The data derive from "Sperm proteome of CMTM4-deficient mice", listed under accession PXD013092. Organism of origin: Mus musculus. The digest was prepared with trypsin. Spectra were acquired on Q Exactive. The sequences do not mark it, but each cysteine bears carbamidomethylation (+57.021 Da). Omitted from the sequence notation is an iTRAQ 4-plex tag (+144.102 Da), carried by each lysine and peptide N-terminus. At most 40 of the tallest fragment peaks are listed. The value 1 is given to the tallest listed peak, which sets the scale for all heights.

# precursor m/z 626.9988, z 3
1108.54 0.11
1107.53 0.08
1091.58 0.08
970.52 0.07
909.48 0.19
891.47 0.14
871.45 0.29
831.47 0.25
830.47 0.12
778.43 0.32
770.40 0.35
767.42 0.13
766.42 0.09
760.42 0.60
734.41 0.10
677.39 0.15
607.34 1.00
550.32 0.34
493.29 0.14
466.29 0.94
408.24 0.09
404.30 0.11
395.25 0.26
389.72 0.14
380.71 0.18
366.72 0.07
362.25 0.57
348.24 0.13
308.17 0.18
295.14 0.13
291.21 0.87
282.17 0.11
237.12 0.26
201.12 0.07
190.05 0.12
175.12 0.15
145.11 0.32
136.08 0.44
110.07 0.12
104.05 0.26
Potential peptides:
  HLAPGGTMVTYGGMAK: 0.99
PTMs: only the fixed ones
Chemical formula: C77[13C]6H135N21[15N]2O22S2
Monoisotopic mass: 1877.9735 Da
Intensity explained: 79%
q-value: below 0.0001
Protein match: Enoyl-[acyl-carrier-protein] reductase, mitochondrial (Mecr, Q9DCS3)
Protein's organism: Mus musculus
Residues whose order the peaks leave open: P4-G6
Fragment ions: y1 = 291.21; y2 = 362.25; y3 = 493.29; y4 = 550.32; y5 = 607.34; y6 = 770.40; y7 = 871.45; y8 = 970.52; b1 = 282.17; b2 = 395.25; b3 = 466.29; b6 = 677.39; b7 = 778.43; b7 2+ = 389.72; b8 = 909.48; b7-H2O = 760.42; b7-H2O 2+ = 380.71; b8-H2O = 891.47; b10-H2O = 1091.58; int VT = 201.12; M immonium = 104.05; H immonium = 110.07; Y immonium = 136.08; intact tag = 145.11